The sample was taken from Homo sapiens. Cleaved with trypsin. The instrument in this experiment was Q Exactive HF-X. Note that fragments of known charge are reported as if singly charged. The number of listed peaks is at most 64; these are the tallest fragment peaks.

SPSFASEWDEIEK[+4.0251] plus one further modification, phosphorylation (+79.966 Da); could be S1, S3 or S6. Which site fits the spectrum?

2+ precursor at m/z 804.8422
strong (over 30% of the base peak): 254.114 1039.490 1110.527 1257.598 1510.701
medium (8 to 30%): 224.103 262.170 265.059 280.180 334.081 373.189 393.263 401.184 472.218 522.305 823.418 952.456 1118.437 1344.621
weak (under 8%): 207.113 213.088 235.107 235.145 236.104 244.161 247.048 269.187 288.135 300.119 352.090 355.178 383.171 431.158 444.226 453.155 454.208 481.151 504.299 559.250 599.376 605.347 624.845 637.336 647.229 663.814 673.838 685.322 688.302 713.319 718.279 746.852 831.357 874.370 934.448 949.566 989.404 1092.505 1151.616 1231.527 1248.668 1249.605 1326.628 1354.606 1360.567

The observation of b2 at 265.059 and y11 at 1344.621 is consistent with S1 and inconsistent with S3. Ion evidence (y8 at 1039.490, y9 at 1110.527 and y10 at 1257.598) fits S1, not S6. The peptide is S[+79.9663]PSFASEWDEIEK[+4.0251], with the modification on S1.

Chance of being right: 0.99
Labelled peaks:
207.113 → internal SF-CO
235.107 → internal SF
247.048 → b2-H2O
254.114 → b3-H3PO4
262.170 → y2-H2O
265.059 → b2
280.180 → y2
334.081 → b3-H2O
352.090 → b3
393.263 → y3
401.184 → b4-H3PO4
431.158 → internal EWD
472.218 → b5-H3PO4
481.151 → b4-H2O
504.299 → y4-H2O
522.305 → y4
559.250 → b6-H3PO4
637.336 → y5
663.814 → y11-H2O^2
688.302 → b7-H3PO4
823.418 → y6
874.370 → b8-H3PO4
934.448 → y7-H2O
952.456 → y7
989.404 → b9-H3PO4
1039.490 → y8
1092.505 → y9-H2O
1110.527 → y9
1118.437 → b10-H3PO4
1231.527 → b11-H3PO4
1257.598 → y10
1326.628 → y11-H2O
1344.621 → y11
1360.567 → b12-H3PO4